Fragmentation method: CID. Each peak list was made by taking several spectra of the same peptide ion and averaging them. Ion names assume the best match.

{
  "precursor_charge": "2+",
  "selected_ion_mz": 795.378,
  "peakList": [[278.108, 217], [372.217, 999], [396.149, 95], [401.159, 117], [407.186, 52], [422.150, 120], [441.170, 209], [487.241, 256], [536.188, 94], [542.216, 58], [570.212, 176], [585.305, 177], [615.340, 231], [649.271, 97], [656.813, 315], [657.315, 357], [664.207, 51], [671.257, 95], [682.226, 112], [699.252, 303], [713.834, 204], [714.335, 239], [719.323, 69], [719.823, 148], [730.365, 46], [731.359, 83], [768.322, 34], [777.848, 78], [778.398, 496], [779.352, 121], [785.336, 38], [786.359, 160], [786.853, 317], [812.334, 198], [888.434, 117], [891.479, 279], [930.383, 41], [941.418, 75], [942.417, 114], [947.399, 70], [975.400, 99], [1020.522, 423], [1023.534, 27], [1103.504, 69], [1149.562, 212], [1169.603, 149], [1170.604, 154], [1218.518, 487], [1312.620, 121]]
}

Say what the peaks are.
278.108: b2
372.217: y3
407.186: int YKD
422.150: int YEE
441.170: b3
487.241: y4
536.188: int NYEE
542.216: a4
570.212: b4
615.340: y5
649.271: b10-H2O^2
656.813: y10^2
657.315: y10^2 M+1
671.257: a5
682.226: b5-NH3
699.252: b5
713.834: y11^2
714.335: y11^2 M+1
778.398: y6
786.359: parent-H2O^2
786.853: parent-NH3^2
812.334: b6
891.479: y7
947.399: a7
975.400: b7
1020.522: y8
1103.504: b8
1149.562: y9
1218.518: b9
1312.620: y10

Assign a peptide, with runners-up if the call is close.
YNYEELYKDPQK
Probability: 99%

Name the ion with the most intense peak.
The ion y3 accounts for m/z 372.217: the last 3 residues (PQK), charge 1+.

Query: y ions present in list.
y3, y4, y5, y6, y7, y8, y9, y10 and y11.